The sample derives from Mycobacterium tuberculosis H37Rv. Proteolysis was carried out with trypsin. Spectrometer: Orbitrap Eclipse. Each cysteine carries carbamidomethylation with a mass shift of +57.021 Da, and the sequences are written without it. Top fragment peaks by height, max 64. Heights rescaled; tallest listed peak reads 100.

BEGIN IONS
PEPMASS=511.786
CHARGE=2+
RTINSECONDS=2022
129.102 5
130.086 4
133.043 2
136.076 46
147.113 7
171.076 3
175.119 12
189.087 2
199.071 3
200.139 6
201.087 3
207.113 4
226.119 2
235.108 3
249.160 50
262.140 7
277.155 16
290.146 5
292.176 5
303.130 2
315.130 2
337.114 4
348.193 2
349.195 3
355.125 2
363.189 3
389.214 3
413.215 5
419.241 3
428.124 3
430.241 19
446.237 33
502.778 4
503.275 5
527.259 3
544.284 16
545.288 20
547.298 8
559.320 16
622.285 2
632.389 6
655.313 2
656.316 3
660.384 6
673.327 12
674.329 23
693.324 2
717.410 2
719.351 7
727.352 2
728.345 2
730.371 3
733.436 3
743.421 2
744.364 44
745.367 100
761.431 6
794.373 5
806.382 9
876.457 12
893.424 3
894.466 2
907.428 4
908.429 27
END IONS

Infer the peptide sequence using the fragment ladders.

The precursor at m/z 511.786 with charge 2+ has a neutral mass of 1021.557 Da.

The y ions, taken from the C-terminus, build up from water plus a proton (19.018):
y1 147.113: +128.095 = K
y2 262.140: +115.027 = D
y3 363.189: +101.049 = T
Intact peptide (MH+) less the final y ion: 659.38 = a stretch of undetermined residues

For the b series, read from the N-terminus and start from a proton (1.007):
b(n) 419.241: +418.234 = a stretch of undetermined residues
b(n) 547.298: +128.057 = Q
b(n) 660.384: +113.086 = L/I
b(n) 761.431: +101.047 = T
b(n) 876.457: +115.026 = D
Beyond the last b ion, up to the whole peptide (MH+, less water): 128.10 = K

These singly charged ions give only part of the sequence: <418.234>QLTDK. Each L may be isoleucine.

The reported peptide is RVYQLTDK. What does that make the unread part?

418.234: RVY, 418.233 by calculation
The peptide's calculated mass is 1021.556 Da.

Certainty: 99%
Assigned peaks: 129.10 = y1-18, 130.09 = y1-17, 136.08 = immonium Y, 147.11 = y1, 262.14 = y2, 363.19 = y3, 419.24 = b3, 502.78 = p-18(2+), 503.28 = p-17(2+), 547.30 = b4, 632.39 = a5, 660.38 = b5, 733.44 = a6, 743.42 = b6-18, 761.43 = b6, 876.46 = b7
Looks chimeric with: LYAENPSAR (2+, m/z 510.76): 175.12 = y1, 277.16 = b2, 348.19 = b3, 430.24 = y4, 544.28 = y5, 673.33 = y6, 744.36 = y7, 907.43 = y8